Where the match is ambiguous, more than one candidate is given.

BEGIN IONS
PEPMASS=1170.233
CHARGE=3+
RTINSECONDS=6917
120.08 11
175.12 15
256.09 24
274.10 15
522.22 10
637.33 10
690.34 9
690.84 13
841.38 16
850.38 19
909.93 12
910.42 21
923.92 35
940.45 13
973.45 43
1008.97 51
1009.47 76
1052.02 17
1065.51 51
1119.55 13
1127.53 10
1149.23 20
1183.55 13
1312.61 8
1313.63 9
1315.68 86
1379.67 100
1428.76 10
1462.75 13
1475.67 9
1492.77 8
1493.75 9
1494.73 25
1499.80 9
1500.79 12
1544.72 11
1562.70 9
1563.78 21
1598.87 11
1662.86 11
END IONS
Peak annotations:
- y(12), 1379.67
- y(12)-CH4SO, 1315.68
- b(17)^2 M+1, 1009.47
- b(17)^2, 1008.97
- b(18)^2, 1065.51
- b(16)^2, 973.45
- b(15)^2, 923.92
- b(3)-H2O, 256.09
- y(14), 1563.78
- b(14)^2, 850.38
- b(14)-H2O^2, 841.38
- y(1), 175.12
- b(3), 274.10
- y(12)^2 M+1, 690.84
- y(10), 1183.55
- y(10)-CH4SO, 1119.55
- y(8), 940.45
- y(15), 1662.86
- Imm-F, 120.08
- y(13)-CH4SO, 1428.76
- y(5), 637.33
- b(5), 522.22
- y(12)^2, 690.34
- y(14)-CH4SO, 1499.80
- b(12), 1475.67
- b(13), 1562.70
- b(23)^2, 1313.63
- b(11), 1312.61
Interpretation: DSAFTPAHWWLYSHFVALPVGWGM[Oxidation]VAIYDR (99%)
Modifications: oxidation on M24 | Molecular formula: C169H230N40O41S | Explained intensity: 81% | Observed mass: 3507.677 Da | Order taken from the database: D1-A3, F4-T5, P6-L11, P19-V20, G21-W22, M24-V25, A26-D29

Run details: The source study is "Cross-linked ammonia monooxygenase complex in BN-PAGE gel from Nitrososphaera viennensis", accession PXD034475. The sample derives from Nitrososphaera viennensis EN76. Conditions of this sample: strain: EN76; material: membrane protein complex (ammonia monooxygenase band); treatment: DSSO cross-linking; medium: freshwater medium with ammonium chloride and pyruvate, continuous culture; extract: DDM membrane extract, BN-PAGE band 7. The sample was digested using trypsin. MS/MS on Q Exactive HF, fragmentation by HCD.